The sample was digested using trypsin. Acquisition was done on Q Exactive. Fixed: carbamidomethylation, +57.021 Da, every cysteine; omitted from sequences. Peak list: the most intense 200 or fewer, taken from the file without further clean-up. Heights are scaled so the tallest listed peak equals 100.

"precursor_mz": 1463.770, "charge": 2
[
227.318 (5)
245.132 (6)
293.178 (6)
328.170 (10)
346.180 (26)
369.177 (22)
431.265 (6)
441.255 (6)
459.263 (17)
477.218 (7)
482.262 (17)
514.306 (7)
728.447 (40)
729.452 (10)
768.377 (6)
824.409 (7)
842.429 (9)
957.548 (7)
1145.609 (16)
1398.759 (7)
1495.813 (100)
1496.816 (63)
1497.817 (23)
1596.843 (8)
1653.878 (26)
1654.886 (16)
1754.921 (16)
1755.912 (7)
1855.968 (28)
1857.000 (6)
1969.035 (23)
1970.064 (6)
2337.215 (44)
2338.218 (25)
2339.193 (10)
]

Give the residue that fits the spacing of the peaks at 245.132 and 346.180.
gap=101.048; residue=threonine (T); residue mass=101.048

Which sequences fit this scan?
LMTLMPGDVITTGTPPGVGMGATPPVFLR - high

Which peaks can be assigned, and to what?
1495.813 = y15, 1496.816 = y15 isotope, 2337.215 = y24, 728.447 = y6, 1855.968 = y19, 346.180 = b3, 1653.878 = y17, 2338.218 = y24 isotope, 1497.817 = y15 2nd isotope, 1969.035 = y20, 369.177 = internal PGDV, 459.263 = b4, 482.262 = internal PGDVI, 1145.609 = y11, 1654.886 = y17 isotope, 1754.921 = y18, 729.452 = y6 isotope, 328.170 = b3-H2O, 1596.843 = y16, 1398.759 = y14, 1755.912 = y18 isotope, 957.548 = y9, 477.218 = internal MTLM, 431.265 = a4, 245.132 = b2, 441.255 = b4-H2O

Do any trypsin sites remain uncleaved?
The peptide contains none.

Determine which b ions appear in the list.
b2, b3 and b4.